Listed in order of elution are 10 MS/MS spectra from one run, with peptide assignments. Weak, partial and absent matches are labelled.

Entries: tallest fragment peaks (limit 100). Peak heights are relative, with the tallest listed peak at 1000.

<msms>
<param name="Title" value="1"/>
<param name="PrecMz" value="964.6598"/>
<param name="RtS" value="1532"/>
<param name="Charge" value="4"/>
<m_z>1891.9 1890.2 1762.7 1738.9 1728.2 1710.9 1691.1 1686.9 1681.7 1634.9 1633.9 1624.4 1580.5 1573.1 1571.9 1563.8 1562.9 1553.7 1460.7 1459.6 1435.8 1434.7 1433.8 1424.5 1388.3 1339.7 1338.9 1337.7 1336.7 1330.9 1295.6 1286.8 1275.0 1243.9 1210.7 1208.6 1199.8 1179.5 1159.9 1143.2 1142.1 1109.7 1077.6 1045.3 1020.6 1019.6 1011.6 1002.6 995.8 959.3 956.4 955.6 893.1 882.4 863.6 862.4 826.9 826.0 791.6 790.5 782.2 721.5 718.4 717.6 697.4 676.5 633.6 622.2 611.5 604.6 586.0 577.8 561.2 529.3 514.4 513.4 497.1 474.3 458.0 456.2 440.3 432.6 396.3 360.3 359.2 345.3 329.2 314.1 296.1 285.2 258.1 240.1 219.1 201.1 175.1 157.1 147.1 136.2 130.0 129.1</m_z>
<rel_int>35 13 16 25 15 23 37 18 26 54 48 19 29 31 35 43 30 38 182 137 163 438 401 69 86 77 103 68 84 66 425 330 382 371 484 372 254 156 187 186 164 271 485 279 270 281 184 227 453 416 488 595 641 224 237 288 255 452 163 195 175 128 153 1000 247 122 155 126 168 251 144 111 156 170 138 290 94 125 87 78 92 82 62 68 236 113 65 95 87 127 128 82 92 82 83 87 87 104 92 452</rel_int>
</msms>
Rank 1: RQPMPSPSEGSLSSGGM(+15.99)DQGSDAPARDYDGEDSDSPR with an M+1 precursor (high, 90%); or RQPM(+15.99)PSPSEGSLSSGGMDQGSDAPARDYDGEDSDSPR with an M+1 precursor (very low, 10%)
Mods: oxidation on M17
Protein match: Serine/threonine-protein kinase MRCK alpha (Cdc42bpa, Q3UU96)
Observed mass: 3854.610 Da (M+1 peak)
Labelled peaks, assuming the first: 129.1 (a1), 136.2 (imm. Y), 157.1 (y1-H2O), 175.1 (y1), 285.2 (b2), 359.2 (y3), 360.3 (y3 M+1), 456.2 (y4-H2O), 474.3 (y4), 513.4 (b4), 561.2 (y5), 577.8 (b11++), 676.5 (y6), 697.4 (b6), 721.5 (b14++), 790.5 (y14++), 826.0 (y15++), 862.4 (y8), 955.6 (y18++), 1019.6 (y19++), 1045.3 (b21++), 1336.7 (b13-H2O), 1691.1 (b33++), 1891.9 (y18-H2O)

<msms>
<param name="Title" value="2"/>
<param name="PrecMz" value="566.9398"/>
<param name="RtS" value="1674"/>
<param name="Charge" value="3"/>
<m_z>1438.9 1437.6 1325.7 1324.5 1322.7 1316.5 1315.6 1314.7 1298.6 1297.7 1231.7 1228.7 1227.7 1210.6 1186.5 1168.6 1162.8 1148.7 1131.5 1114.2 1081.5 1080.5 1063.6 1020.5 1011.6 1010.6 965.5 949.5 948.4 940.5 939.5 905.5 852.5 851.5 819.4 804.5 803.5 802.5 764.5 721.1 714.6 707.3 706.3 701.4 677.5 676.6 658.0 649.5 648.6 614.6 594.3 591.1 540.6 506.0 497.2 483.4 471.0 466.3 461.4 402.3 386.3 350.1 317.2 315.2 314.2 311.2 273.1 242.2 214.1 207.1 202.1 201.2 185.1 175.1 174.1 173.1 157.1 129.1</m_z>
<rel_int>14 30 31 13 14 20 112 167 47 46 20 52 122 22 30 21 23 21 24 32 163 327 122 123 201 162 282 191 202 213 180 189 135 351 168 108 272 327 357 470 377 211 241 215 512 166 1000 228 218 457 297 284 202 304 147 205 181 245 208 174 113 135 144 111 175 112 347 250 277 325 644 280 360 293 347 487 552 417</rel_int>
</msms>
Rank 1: N(+0.98)GSSGDGIAHTEGILNR (moderate, 75%); or NGSSGDGIAHTEGILN(+0.98)R (very low, 5%); or none of these (very low, 20%)
Observed mass: 1697.798 Da
Labelled peaks, assuming the first: 157.1 (y1-H2O), 173.1 (b2), 242.2 (b3-H2O), 314.2 (y8+++), 386.3 (b5-H2O), 402.3 (y3), 461.4 (y8-H2O++), 506.0 (y9++), 591.1 (y11++), 648.6 (y12++), 649.5 (b14++), 701.4 (y6), 802.5 (y7), 939.5 (y8), 1010.6 (y9), 1162.8 (y11-H2O), 1297.7 (b14), 1298.6 (b14 M+1)

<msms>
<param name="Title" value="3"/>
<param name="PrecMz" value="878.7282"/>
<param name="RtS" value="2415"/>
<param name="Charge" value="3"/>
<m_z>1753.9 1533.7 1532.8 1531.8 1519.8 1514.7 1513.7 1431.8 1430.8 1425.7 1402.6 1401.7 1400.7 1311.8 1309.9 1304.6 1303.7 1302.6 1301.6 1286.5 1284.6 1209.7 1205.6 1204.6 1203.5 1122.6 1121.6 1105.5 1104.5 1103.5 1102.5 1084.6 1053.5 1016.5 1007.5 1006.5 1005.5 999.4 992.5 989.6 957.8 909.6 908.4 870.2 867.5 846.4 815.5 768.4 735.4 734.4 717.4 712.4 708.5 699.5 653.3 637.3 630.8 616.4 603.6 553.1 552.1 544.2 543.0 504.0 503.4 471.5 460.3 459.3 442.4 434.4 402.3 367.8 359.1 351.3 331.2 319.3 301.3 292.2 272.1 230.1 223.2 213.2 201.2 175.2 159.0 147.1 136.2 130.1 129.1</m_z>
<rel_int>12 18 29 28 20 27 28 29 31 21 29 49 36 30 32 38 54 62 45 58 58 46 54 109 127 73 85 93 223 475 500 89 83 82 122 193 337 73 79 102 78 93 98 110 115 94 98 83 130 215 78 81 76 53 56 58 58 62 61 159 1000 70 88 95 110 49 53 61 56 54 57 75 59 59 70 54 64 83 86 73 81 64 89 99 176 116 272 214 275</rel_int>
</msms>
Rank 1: DLKGSDYSWSYQTPPSSPSSSNSR with an M+1 precursor (high, 85%); or none of these (very low, 15%)
Mods: none
Protein match: Protein MTSS 2 (Mtss2, Q6P9S0)
Observed mass: 2633.163 Da (M+1 peak)
Labelled peaks: 136.2 (imm. Y), 159.0 (imm. W), 175.2 (y1), 201.2 (a2), 319.3 (y6++), 367.8 (y7++), 503.4 (y10++), 552.1 (y11++), 616.4 (b6), 637.3 (y6), 717.4 (y7-NH3), 734.4 (y7), 735.4 (y7 M+1), 908.4 (y9), 1005.5 (y10), 1006.5 (y10 M+1), 1084.6 (y11-H2O), 1102.5 (y11), 1121.6 (b10-H2O), 1122.6 (b10-H2O M+1), 1203.5 (y12 or y22++), 1284.6 (b11-H2O), 1302.6 (b11), 1303.7 (b11 M+1), 1430.8 (b12), 1431.8 (b12 M+1), 1513.7 (b13-H2O), 1531.8 (b13), 1532.8 (b13 M+1)

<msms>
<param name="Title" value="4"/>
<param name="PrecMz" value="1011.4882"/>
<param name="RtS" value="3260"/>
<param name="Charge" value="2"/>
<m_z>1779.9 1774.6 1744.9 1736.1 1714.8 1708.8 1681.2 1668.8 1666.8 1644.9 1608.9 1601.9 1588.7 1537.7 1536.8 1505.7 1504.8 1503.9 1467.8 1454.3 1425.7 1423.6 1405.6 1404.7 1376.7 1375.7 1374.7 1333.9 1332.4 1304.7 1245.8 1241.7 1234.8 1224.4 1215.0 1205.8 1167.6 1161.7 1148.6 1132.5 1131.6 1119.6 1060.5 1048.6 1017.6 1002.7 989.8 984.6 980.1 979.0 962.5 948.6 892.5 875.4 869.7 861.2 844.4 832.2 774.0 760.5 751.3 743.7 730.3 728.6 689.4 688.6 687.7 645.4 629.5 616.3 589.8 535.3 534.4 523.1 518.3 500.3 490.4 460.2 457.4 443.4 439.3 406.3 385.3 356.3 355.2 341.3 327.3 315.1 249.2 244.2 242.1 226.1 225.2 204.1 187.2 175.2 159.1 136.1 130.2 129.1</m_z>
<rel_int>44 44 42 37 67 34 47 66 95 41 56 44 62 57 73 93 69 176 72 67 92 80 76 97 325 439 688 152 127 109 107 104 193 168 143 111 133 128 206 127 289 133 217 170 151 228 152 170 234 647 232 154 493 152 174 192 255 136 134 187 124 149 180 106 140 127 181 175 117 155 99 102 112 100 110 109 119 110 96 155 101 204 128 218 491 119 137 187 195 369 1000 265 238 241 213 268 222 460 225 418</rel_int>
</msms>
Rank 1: LQLYEPEWSDDMAKAPK with an M+1 precursor (very high, 99%)
Mods: none
Protein match: Neuron navigator 1 (Nav1, Q8CH77)
Observed mass: 2020.962 Da (M+1 peak)
Labelled peaks: 129.1 (y1-H2O), 136.1 (imm. Y), 159.1 (imm. W), 225.2 (b2-NH3), 226.1 (y2-H2O), 242.1 (b2), 244.2 (y2), 315.1 (y3), 327.3 (a3), 355.2 (b3), 443.4 (y4), 490.4 (a4), 500.3 (b4-H2O), 518.3 (b4), 645.4 (y6), 760.5 (y7), 875.4 (y8), 962.5 (y9), 1131.6 (y10-NH3), 1132.5 (y10-NH3 M+1), 1148.6 (y10), 1374.7 (y12), 1375.7 (y12 M+1), 1666.8 (y14), 1779.9 (y15)

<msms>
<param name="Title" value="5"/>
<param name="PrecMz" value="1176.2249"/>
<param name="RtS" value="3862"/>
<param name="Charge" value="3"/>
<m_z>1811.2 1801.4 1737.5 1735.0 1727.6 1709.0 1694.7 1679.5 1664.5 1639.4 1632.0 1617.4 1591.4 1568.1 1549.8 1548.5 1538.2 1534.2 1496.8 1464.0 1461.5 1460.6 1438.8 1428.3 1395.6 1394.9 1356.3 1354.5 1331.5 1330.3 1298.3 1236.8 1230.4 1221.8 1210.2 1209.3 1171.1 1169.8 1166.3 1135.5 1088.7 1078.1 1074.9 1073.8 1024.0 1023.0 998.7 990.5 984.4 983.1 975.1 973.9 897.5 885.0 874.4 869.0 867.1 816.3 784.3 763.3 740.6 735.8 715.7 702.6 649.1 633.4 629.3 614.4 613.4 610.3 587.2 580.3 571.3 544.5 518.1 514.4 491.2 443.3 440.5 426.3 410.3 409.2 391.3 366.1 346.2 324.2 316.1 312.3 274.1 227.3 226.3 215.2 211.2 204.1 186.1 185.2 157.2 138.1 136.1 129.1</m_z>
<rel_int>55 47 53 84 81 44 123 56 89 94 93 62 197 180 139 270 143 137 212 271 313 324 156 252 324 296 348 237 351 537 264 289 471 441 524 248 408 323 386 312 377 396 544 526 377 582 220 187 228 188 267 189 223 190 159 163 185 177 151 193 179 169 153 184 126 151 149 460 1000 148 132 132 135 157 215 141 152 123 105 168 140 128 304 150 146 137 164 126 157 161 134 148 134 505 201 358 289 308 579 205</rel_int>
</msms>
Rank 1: ALYSTAMESIQGGAARGEAIETDDTM(+15.99)GGIPAVNGR with an M+1 precursor (high, 90%)
Mods: oxidation on M26
Protein match: Phosphatidylinositol 4-phosphate 5-kinase type-1 gamma (Pip5k1c, O70161)
Observed mass: 3525.653 Da (M+1 peak)
Labelled peaks: 136.1 (imm. Y), 157.2 (a2 or y1-H2O), 185.2 (b2), 215.2 (y2-NH3), 346.2 (y3), 613.4 (y6), 614.4 (y6 M+1), 867.1 (y17++), 897.5 (b18++), 1073.8 (y21++), 1088.7 (y11), 1166.3 (y24++), 1230.4 (y25++), 1330.3 (y27++), 1394.9 (y28++), 1460.6 (y29++), 1496.8 (b30-H2O++), 1548.5 (y15)

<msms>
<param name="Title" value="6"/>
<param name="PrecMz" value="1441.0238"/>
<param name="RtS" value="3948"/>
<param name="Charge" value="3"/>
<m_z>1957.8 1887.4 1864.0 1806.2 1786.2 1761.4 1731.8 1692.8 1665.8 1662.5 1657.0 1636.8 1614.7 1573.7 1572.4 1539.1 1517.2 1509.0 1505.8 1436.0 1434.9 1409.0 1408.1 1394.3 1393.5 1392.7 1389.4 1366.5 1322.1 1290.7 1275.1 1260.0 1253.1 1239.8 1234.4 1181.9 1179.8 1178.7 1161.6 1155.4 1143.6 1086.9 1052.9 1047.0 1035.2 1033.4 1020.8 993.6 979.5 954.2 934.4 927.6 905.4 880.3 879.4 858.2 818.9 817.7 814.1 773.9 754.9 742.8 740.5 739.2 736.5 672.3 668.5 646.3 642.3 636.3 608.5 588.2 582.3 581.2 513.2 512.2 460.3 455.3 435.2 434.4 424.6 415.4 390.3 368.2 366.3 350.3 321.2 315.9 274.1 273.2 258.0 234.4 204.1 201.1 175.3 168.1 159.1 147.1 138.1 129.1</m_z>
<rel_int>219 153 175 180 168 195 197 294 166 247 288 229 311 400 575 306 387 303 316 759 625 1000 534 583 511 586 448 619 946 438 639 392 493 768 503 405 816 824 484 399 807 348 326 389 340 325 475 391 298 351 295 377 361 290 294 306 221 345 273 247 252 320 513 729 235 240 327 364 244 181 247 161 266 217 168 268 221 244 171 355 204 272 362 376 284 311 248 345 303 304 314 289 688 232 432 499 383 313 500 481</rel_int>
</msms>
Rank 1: EQQLHKDLWPMVSPEDTQSLSFSEESPSKETSLDISSK with an M+1 precursor (high, 90%)
Mods: none
Protein match: Microtubule-associated protein 1A (Map1a, Q9QYR6)
Observed mass: 4320.050 Da (M+1 peak)
Labelled peaks: 129.1 (y1-H2O), 147.1 (y1), 159.1 (imm. W), 234.4 (y2), 258.0 (b2), 321.2 (y3), 368.2 (b3-H2O), 434.4 (y4), 636.3 (b5), 817.7 (b21+++), 879.4 (b7), 979.5 (y9), 1143.6 (y21++), 1178.7 (b9), 1181.9 (b20++), 1408.1 (y26++), 1434.9 (precursor-H2O+++), 1505.8 (b12), 1636.8 (y15), 1662.5 (b29-H2O++), 1786.2 (b31++), 1957.8 (y18)

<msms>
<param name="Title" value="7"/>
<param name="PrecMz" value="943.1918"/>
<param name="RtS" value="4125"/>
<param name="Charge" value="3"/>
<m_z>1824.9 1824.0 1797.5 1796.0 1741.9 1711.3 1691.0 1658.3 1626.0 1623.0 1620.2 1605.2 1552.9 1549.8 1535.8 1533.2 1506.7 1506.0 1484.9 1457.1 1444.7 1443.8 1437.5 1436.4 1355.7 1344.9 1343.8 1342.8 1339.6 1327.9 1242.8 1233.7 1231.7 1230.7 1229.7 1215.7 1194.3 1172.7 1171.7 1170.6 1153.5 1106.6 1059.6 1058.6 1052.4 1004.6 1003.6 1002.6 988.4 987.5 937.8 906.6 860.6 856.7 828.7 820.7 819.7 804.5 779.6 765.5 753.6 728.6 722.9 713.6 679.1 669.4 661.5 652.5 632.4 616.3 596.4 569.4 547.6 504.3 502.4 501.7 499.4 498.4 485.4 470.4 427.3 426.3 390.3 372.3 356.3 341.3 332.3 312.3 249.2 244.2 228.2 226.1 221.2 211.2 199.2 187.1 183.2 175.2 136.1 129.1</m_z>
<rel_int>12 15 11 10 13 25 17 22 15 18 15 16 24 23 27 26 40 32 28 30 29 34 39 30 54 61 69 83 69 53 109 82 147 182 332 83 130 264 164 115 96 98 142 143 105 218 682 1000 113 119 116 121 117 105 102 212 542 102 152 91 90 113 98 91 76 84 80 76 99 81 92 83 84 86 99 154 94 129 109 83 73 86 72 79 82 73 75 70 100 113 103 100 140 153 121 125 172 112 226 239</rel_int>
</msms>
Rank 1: LQKQPAVGSNSPLYLGGIPTSTGLSALR with an M+2 precursor (moderate, 75%); or LQKQPAVGSN(+0.98)SPLYLGGIPTSTGLSALR with an M+1 precursor (very low, 10%)
Protein match: Slit homolog 3 protein (Slit3, Q9WVB4)
Observed mass: 2826.554 Da (M+2 peak)
Labelled peaks, assuming the first: 136.1 (imm. Y), 175.2 (y1), 341.3 (y3-H2O), 470.4 (a4), 498.4 (b4), 616.3 (y6), 753.6 (y15++), 765.5 (b7), 804.5 (y8), 1002.6 (y10), 1003.6 (y10 M+1), 1172.7 (y12), 1229.7 (y13), 1230.7 (y13 M+1), 1342.8 (y14), 1343.8 (y14 M+1), 1506.0 (y15), 1824.0 (b18), 1824.9 (b18 M+1)

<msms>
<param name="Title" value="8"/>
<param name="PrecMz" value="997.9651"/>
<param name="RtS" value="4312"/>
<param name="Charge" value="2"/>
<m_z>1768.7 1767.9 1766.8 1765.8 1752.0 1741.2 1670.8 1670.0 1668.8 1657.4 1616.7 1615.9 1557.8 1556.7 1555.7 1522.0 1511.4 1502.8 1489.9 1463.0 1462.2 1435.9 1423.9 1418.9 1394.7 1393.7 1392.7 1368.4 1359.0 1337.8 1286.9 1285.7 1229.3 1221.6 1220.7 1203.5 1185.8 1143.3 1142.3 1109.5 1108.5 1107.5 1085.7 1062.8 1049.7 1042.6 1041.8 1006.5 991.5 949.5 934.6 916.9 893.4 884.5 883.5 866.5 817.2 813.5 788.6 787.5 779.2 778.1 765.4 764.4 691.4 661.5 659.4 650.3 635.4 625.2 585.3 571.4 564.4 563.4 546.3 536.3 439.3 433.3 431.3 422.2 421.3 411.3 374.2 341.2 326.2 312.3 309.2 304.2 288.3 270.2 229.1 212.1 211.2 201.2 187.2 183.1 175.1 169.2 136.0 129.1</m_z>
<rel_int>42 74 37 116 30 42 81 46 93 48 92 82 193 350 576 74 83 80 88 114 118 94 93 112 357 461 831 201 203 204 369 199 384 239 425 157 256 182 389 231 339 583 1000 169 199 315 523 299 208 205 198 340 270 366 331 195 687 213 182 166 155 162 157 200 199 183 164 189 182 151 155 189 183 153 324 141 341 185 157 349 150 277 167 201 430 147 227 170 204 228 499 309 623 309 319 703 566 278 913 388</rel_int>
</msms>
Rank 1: NNPLYGDITLEEAMEER with an M+1 precursor (very high, 99%)
Mods: none
Protein match: Major intrinsically disordered NOTCH2-binding receptor 1-like homolog (Minar2, Q8C4X7)
Observed mass: 1993.916 Da (M+1 peak)
Labelled peaks: 136.0 (imm. Y), 175.1 (y1), 201.2 (a2), 229.1 (b2), 304.2 (y2), 309.2 (b3-NH3), 326.2 (b3), 411.3 (a4), 421.3 (b4-H2O), 422.2 (b4-NH3), 433.3 (y3), 439.3 (b4), 546.3 (y4-H2O), 564.4 (y4), 585.3 (b5-NH3), 635.4 (y5), 659.4 (b6), 764.4 (y6), 883.5 (y15++), 893.4 (y7), 1006.5 (y8), 1107.5 (y9), 1108.5 (y9 M+1), 1220.7 (y10), 1221.6 (y10 M+1), 1392.7 (y12), 1393.7 (y12 M+1), 1555.7 (y13), 1556.7 (y13 M+1), 1668.8 (y14), 1670.0 (y14 M+1), 1765.8 (y15), 1766.8 (y15 M+1)

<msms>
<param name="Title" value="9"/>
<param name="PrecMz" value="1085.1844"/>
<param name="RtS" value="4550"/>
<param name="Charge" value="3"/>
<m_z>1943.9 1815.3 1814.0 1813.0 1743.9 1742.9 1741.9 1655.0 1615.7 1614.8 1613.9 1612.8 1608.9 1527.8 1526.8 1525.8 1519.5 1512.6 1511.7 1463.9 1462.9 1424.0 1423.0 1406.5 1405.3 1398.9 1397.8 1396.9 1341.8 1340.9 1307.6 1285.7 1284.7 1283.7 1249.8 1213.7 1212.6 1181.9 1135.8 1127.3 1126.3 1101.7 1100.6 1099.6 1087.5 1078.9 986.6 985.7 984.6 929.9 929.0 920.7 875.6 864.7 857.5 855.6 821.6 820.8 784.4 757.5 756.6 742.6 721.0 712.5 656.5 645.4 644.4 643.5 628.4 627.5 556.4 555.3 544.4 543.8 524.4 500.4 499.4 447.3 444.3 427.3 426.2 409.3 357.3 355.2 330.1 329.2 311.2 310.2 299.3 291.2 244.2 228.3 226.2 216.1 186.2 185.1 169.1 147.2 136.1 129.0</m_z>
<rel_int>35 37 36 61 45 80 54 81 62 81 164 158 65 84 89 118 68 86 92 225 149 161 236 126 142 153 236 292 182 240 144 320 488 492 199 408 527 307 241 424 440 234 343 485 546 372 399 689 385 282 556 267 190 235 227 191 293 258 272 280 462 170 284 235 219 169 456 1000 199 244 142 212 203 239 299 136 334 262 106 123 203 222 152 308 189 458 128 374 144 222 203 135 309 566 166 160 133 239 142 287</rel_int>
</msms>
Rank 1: RGDGLKTEN(+0.98)DPQEAESELALDAEFLDVYK (high, 85%); or none of these (very low, 15%)
Mods: deamidation on N9
Protein match: Rab-like protein 6 (Rabl6, Q5U3K5)
Observed mass: 3252.531 Da
Labelled peaks: 129.0 (y1-H2O or a1), 136.1 (imm. Y), 147.2 (y1), 186.2 (a2), 310.2 (y2), 329.2 (b3), 409.3 (y3), 499.4 (b5), 500.4 (b5 M+1), 524.4 (y4), 544.4 (b10++), 627.5 (b6), 756.6 (b14++), 784.4 (y6), 821.6 (b15++), 857.5 (b8), 920.7 (b17-H2O++), 984.6 (y8), 1087.5 (b10), 1099.6 (y9), 1100.6 (y9 M+1), 1135.8 (b21++), 1212.6 (y10), 1213.7 (y10 M+1), 1283.7 (y11), 1284.7 (y11 M+1), 1396.9 (y12), 1397.8 (y12 M+1), 1525.8 (y13), 1526.8 (y13 M+1), 1612.8 (y14), 1613.9 (y14 M+1), 1741.9 (y15), 1813.0 (y16), 1814.0 (y16 M+1)

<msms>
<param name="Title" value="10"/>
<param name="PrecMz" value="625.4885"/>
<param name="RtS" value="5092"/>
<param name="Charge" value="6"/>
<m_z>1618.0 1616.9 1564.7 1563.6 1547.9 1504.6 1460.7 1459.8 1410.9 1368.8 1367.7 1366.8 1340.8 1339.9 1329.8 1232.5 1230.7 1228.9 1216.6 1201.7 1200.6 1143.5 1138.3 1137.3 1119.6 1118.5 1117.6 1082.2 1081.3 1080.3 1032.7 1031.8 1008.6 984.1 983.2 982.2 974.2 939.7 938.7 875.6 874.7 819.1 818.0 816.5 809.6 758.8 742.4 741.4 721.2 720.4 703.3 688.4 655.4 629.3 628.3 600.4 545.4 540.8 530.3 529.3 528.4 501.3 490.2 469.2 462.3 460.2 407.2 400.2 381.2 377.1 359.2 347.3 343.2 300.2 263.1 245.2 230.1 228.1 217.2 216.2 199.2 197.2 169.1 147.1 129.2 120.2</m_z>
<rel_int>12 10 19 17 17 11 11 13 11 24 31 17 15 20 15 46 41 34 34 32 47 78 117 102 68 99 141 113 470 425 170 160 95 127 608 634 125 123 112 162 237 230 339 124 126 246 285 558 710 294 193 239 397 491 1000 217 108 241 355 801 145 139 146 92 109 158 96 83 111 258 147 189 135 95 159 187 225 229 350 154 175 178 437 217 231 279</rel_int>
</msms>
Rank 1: NREEVIFDNLMLNPVSQLSHAIRENTEHLAEK with an M+1 precursor (very high, 98%)
Mods: none
Protein match: Centrosomal protein of 170 kDa protein B (Cep170b, Q80U49)
Observed mass: 3746.887 Da (M+1 peak)
Labelled peaks: 120.2 (imm. F), 129.2 (y1-H2O), 147.1 (y1), 347.3 (y3), 400.2 (b3), 460.2 (y4), 501.3 (a4), 529.3 (b4), 530.3 (b4 M+1), 600.4 (a5), 628.3 (b5), 629.3 (b5 M+1), 655.4 (y17+++), 688.4 (y18+++), 720.4 (y19+++), 741.4 (b6), 742.4 (b6 M+1), 758.8 (y20+++), 818.0 (y14++), 874.7 (y15++), 938.7 (y16++), 982.2 (y17++), 1031.8 (y18++), 1080.3 (y19++), 1117.6 (b9), 1118.5 (b9 M+1), 1137.3 (y20++), 1230.7 (b10), 1547.9 (y13)

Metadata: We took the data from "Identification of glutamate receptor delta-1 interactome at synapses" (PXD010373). Species: Mus musculus. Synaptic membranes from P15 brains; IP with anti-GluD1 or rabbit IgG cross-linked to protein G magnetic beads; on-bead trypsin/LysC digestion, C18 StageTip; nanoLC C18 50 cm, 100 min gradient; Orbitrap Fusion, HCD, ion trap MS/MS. Experimental condition: strain: Swiss; material: brain synaptic membrane fraction; time: postnatal day 15; extract: immunoprecipitation, on-bead tryptic digest. Protein digestion was performed with trypsin. The spectra come from Orbitrap Fusion Lumos, and fragmentation was by HCD. Fragments were measured at unit resolution, so match them within 0.5 m/z.